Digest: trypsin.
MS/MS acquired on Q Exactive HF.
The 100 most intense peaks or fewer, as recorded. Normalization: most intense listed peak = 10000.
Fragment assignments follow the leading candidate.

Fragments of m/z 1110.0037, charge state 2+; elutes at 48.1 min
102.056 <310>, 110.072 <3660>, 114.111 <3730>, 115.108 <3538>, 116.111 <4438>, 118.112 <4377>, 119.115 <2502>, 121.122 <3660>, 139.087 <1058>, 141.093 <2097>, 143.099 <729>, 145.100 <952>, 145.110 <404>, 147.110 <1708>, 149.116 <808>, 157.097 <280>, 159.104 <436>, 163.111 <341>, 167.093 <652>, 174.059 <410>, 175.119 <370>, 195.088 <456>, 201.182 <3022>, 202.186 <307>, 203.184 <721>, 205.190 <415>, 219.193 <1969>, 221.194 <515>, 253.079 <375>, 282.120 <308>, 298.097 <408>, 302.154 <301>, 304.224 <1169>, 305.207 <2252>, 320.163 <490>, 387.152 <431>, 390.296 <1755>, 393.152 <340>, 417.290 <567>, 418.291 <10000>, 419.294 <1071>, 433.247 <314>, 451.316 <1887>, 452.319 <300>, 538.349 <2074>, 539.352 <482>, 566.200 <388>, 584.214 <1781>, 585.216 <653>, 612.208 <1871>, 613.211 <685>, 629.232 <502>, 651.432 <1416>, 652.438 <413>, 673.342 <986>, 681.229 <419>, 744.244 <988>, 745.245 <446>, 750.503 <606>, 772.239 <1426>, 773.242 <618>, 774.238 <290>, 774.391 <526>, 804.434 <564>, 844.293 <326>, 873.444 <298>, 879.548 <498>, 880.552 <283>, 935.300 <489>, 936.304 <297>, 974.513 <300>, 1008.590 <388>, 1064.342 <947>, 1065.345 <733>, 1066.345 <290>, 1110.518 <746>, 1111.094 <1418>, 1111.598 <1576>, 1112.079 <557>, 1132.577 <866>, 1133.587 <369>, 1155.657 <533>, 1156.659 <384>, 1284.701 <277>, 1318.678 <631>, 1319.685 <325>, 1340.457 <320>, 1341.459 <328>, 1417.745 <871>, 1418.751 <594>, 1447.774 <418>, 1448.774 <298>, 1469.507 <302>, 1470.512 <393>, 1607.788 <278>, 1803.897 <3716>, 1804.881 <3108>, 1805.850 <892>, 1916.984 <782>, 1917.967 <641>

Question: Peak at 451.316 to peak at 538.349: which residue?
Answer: Peak-to-peak difference 87.033; matches serine (S), residue mass 87.032.

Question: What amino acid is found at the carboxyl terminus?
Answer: Lysine, K.

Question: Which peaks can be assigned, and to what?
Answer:
y1 +K(+304.21)	451.316
y2 +S	538.349
y3 +L	651.432
y4 +V	750.503
y5 +E	879.548
y6 +E	1008.590
y7 +F	1155.657
y8 +E	1284.701
y9 +Y	1447.774
y10 +C(+57.02)	1607.788
b1 +(+42.01)-M	174.059
b5	612.208
b6 +C(+57.02)	772.239
b7 +Y	935.300
b8 +E	1064.342
b10 +FE	1340.457
b11 +E	1469.507
a5	584.214
a6	744.244
immonium E	102.056
immonium H	110.072
reporter	114.111
reporter	115.108
reporter	116.111
reporter	118.112
reporter	119.115
reporter	121.122
y1 M+1	452.319
y2 M+1	539.352
a5 M+1	585.216
b5 M+1	613.211
y3 M+1	652.438
a6 M+1	745.245
b6 M+1	773.242
y5 M+1	880.552
b7 M+1	936.304
b8 M+1	1065.345
b8 M+2	1066.345
y7 M+1	1156.659
b10 M+1	1341.459
y9 M+1	1448.774
b11 M+1	1470.512

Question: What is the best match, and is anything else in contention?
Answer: {"(+42.01)-MEDGHC(+57.02)YEFEEVLSK(+304.21)": "99%"}

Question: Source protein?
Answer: Calcium-transporting ATPase (U5HSJ7), residues 1 to 15; the same sequence is also encoded elsewhere (other genes: 1).

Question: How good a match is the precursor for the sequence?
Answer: Error in ppm: +2.8 (calculated m/z 1110.0005).

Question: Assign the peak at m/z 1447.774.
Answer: The identity of the m/z 1447.774 peak is y9: the last 9 residues (YEFEEVLSK), charge 1+.

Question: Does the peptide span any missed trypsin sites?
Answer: None.